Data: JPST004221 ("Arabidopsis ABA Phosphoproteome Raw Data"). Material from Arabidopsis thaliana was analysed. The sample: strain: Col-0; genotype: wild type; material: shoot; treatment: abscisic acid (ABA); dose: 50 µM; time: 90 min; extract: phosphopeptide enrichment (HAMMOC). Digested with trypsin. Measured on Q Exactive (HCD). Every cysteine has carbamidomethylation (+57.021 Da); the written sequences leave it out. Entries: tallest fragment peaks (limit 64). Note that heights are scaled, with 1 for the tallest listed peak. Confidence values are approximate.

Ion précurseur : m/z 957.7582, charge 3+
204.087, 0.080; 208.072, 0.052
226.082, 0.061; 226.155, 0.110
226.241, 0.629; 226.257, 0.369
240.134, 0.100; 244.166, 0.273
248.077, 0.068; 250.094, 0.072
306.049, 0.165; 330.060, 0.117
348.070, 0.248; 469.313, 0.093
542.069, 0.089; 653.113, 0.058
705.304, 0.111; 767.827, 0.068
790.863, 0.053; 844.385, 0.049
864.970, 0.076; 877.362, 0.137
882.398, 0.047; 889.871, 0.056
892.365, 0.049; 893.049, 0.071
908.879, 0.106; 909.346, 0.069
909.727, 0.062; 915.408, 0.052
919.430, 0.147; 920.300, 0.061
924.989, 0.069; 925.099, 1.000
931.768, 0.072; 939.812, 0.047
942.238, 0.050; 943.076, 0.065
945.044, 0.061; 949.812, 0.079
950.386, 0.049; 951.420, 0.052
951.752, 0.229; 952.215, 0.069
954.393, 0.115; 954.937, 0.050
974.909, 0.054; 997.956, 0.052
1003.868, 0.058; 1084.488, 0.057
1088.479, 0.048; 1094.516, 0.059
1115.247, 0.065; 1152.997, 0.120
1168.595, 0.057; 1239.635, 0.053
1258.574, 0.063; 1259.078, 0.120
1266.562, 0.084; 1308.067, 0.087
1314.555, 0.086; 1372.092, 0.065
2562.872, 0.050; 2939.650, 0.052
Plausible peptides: {"KESGSTDGDSPTEKDAGDSNSGLS[+79.9663]PKPK": "tentative, 55%", "KESGSTDGDSPTEKDAGDS[+79.9663]NSGLSPKPK": "doubtful, 15%", "KESGSTDGDSPTEKDAGDSNS[+79.9663]GLSPKPK": "doubtful, 15%"}
Observed mass: 2870.253 Da
Labelled peaks for the first candidate: 925.099 [precursor-H3PO4+++] | 244.166 [y2] | 951.752 [precursor-H2O+++] | 877.362 [b9] | 1152.997 [b24-H3PO4++] | 1259.078 [y26-H3PO4++ 13C] | 705.304 [b7] | 226.155 [y2-H2O] | 240.134 [b2-H2O] | 469.313 [y4] | 1314.555 [b26++] | 1266.562 [y12] | 767.827 [b15++] | 1372.092 [y27++] | 1258.574 [y26-H3PO4++] | 1094.516 [y10] | 1168.595 [y12-H3PO4] | 1239.635 [y13-H3PO4] | 790.863 [y15++] | 997.956 [y19++]